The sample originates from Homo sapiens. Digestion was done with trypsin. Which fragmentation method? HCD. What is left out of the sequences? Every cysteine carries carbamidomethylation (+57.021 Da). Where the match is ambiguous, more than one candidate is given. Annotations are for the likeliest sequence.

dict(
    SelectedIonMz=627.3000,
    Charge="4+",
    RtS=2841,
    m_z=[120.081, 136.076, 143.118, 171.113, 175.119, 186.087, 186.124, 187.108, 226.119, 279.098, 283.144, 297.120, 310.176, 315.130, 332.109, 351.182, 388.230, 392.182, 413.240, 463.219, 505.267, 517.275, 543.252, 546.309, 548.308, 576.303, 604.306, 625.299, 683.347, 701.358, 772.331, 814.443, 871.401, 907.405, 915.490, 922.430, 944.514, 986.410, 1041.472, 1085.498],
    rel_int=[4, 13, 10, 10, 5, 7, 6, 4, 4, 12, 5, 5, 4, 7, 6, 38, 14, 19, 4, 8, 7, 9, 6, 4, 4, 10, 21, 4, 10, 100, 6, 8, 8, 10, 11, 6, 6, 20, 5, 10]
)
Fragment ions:
y1+	175.119
y4+	388.230
y5+	517.275
y6+	604.306
y7+	701.358
y7++	351.182
y8+	814.443
y9+	915.490
y18++	922.430
b2+	279.098
b3+	392.182
b4+	505.267
b5+	576.303
b8+	907.405
y7-H2O+	683.347
a5+	548.308
GQ internal	186.087
EGQ-H2O internal	297.120
EGQ internal	315.130
SED internal	332.109
DILA internal	413.240
imm Y	136.076
Candidate sequences:
1. YDILASEDVEGQEAATLPSEGGVR | 90%
Mods: none
Theoretical neutral mass: 2505.1871 Da
Error: -6.5 ppm
Explained intensity: 72%
Protein match: CD2 antigen cytoplasmic tail-binding protein 2 (CD2BP2, O95400)
Residues: 63-86
Residues the ladder does not order: Y1-D2, E7-D8, V9-A15, G21-V23